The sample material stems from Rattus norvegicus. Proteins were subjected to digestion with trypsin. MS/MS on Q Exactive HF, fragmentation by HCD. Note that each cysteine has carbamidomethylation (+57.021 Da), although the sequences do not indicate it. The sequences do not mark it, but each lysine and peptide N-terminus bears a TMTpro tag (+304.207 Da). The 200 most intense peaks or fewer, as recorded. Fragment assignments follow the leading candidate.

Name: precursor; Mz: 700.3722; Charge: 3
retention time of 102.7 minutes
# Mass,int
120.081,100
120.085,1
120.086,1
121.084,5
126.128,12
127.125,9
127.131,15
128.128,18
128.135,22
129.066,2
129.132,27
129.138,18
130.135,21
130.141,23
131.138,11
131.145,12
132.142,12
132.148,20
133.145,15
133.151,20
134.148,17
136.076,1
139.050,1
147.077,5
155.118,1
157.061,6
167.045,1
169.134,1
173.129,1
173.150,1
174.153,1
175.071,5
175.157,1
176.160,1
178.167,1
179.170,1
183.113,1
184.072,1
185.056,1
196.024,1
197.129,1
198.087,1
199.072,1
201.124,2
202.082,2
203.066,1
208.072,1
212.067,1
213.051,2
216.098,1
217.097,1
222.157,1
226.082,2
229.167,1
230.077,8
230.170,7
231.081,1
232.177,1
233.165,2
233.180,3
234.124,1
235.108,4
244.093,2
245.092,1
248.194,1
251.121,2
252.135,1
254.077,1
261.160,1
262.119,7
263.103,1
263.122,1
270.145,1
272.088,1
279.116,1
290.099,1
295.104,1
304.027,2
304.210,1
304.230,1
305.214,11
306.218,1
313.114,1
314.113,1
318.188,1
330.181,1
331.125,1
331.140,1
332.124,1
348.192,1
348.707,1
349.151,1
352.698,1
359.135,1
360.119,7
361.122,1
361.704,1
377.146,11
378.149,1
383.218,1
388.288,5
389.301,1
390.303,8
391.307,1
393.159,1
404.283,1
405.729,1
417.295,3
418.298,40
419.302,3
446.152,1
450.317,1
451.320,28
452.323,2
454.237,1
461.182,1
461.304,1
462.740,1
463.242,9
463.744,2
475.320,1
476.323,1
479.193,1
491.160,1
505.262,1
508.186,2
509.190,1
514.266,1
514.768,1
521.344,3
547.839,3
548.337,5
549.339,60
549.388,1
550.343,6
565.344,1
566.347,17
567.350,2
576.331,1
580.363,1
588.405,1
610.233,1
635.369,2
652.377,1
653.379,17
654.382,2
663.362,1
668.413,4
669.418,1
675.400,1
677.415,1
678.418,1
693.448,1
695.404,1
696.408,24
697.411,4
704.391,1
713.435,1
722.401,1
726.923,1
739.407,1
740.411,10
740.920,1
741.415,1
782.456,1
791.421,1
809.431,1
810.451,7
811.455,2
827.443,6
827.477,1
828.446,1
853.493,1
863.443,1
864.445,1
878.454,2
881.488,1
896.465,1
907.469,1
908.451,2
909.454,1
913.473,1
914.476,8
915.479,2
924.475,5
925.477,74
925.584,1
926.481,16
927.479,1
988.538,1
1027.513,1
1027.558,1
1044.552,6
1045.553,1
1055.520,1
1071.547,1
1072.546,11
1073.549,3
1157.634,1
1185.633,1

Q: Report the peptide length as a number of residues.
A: A total of 13 residues.

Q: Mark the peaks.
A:
451.320  y1+
566.347  y2+
653.379  y3+
740.411  y4+
827.443  y5+
914.476  y6+
1027.558  y7+
418.298  b1+
549.339  b2+
696.408  b3+
810.451  b4+
925.477  b5+
1072.546  b6+
1185.633  b7+
548.337  y2-H2O+
635.369  y3-H2O+
318.188  y3-H2O++
722.401  y4-H2O+
361.704  y4-H2O++
809.431  y5-H2O+
896.465  y6-H2O+
907.469  b5-H2O+
908.451  b5-NH3+
1055.520  b6-NH3+
390.303  a1+
521.344  a2+
668.413  a3+
782.456  a4+
1044.552  a6+
1157.634  a7+
147.077  SS-CO internal
157.061  SS-H2O internal
173.129  LS-CO internal
175.071  SS internal
183.113  LS-H2O internal
185.056  SD-H2O internal
201.124  LS internal
202.082  ND-CO internal
203.066  SD internal
230.077  ND internal
233.165  FL-CO internal
234.124  FN-CO internal
235.108  DF-CO internal
251.121  MF-CO internal
261.160  FL internal
262.119  FN internal
263.103  DF internal
272.088  SSD-H2O internal
279.116  MF internal
290.099  SSD internal
330.181  FLS-H2O internal
348.192  FLS internal
377.146  FND internal
393.159  MFN internal
508.186  MFND internal
120.081  imm F
305.214  intact tag
126.128  reporter ion
127.125  reporter ion
127.131  reporter ion
128.128  reporter ion
128.135  reporter ion
129.132  reporter ion
129.138  reporter ion
130.135  reporter ion
130.141  reporter ion
131.138  reporter ion
131.145  reporter ion
132.142  reporter ion
132.148  reporter ion
133.145  reporter ion
133.151  reporter ion
134.148  reporter ion
121.084  imm F M+1
231.081  ND internal M+1
263.122  FN internal M+1
306.218  intact tag M+1
378.149  FND internal M+1
391.307  a1+ M+1
419.302  b1+ M+1
452.323  y1+ M+1
509.190  MFND internal M+1
550.343  b2+ M+1
567.350  y2+ M+1
654.382  y3+ M+1
669.418  a3+ M+1
697.411  b3+ M+1
741.415  y4+ M+1
811.455  b4+ M+1
828.446  y5+ M+1
909.454  b5-NH3+ M+1
915.479  y6+ M+1
926.481  b5+ M+1
927.479  b5+ M+2
1045.553  a6+ M+1
1073.549  b6+ M+1

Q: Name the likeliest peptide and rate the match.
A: {"LMFNDFLSSSSDK": "99%"}

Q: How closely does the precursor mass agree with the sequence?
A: Calculated m/z: 700.3707; error: +2.2 ppm.

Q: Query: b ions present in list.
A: b1, b2, b3, b4, b5, b6 and b7.

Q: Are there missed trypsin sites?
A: No missed sites.